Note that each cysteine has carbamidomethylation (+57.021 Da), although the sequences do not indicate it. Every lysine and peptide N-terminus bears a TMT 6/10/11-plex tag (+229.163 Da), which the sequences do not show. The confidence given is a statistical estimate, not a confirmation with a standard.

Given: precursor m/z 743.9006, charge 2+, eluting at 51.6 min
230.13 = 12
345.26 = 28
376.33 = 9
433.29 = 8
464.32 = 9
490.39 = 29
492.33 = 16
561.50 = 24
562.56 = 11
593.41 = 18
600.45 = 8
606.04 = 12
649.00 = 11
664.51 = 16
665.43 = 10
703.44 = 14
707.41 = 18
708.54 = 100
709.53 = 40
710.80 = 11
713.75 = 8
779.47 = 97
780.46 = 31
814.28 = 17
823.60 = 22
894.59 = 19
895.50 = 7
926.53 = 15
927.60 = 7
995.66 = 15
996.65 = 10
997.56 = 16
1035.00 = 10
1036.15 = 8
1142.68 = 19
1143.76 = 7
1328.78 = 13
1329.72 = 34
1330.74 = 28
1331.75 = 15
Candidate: DFTADFAGGK
Match probability: 0.99
Chemical formula: C62[13C]8H105N13[15N]2O20 | Monoisotopic mass: 1485.7869 Da | Bonds covered: 9 of 9 | Source protein: Uncharacterized protein (PECAL_5P14700, A0A8J2SZV4) | Order not fixed by the main ion series: none
Annotated peaks: 708.54 y5 | 779.47 b5 | 709.53 y5 iso1 | 780.46 b5 iso1 | 490.39 y3 | 345.26 b1 | 561.50 y4 | 823.60 y6 | 1142.68 y9 | 894.59 y7 | 593.41 b3 | 997.56 b7 | 664.51 b4 | 492.33 b2 | 926.53 b6 | 995.66 y8 | 562.56 y4 iso1 | 996.65 y8 iso1 | 376.33 y1 | 464.32 a2 | 433.29 y2 | 927.60 b6 iso1 | 1143.76 y9 iso1 | 895.50 y7 iso1

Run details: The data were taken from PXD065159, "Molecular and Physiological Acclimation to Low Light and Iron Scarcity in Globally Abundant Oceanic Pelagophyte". Sample from Pelagomonas calceolata. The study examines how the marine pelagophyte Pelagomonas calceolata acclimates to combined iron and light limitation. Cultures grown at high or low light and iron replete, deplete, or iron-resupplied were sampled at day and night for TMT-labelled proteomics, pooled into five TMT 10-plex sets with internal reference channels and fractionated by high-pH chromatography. Experimental condition: strain: CCMP1756; material: cells; medium: Aquil synthetic seawater; mixed conditions: iron replete, deplete and resupply at high and low light, day and night, plus pooled reference; fraction: 9. The digestion used trypsin. Precursors were fragmented using CID; instrument: LTQ Orbitrap Velos. Low-resolution MS/MS; allow 0.5 m/z on fragment masses.